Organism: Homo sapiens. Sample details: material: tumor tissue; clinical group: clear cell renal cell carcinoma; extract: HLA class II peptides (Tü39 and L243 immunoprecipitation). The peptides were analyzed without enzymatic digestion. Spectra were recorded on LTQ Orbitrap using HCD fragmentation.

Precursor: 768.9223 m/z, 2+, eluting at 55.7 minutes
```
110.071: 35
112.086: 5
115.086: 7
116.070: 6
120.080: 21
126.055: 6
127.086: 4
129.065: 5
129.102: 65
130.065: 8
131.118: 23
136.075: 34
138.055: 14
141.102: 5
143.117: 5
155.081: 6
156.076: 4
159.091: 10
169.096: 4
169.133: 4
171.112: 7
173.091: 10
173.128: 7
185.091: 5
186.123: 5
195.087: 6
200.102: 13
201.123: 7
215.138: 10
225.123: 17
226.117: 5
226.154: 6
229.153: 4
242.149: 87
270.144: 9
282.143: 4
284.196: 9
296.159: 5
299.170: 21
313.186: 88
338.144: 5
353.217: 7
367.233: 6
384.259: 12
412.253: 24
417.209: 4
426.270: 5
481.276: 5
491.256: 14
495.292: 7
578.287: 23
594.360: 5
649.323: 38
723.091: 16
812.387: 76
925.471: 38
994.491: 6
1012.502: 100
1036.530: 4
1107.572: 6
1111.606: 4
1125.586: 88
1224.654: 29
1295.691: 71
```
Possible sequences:
#1 IQAVLSLYASGRTTG [99%]
Error: -0.5 ppm
Share of listed intensity explained: 71%
Bonds covered: 9 of 14
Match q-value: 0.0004
Observed mass: 1535.830 Da
Residues the ladder does not order: I1-Q2, G11-G15
Identified fragments: [(1012.502, "y10"), (1125.586, "y11"), (313.186, "b3"), (242.149, "b2"), (812.387, "y8"), (1295.691, "y13"), (925.471, "y9"), (649.323, "y7"), (136.075, "Y immonium"), (1224.654, "y12"), (412.253, "b4"), (578.287, "y6"), (299.170, "internal QAV"), (225.123, "b2-NH3"), (491.256, "y5"), (200.102, "internal QA"), (384.259, "a4"), (284.196, "internal AVL"), (173.128, "internal LS-CO"), (201.123, "internal LS"), (171.112, "internal AV"), (994.491, "y10-H2O"), (1107.572, "y11-H2O"), (143.117, "internal AV-CO"), (112.086, "R-NH3 immonium"), (594.360, "b6-H2O"), (296.159, "b3-NH3"), (417.209, "y4-NH3")]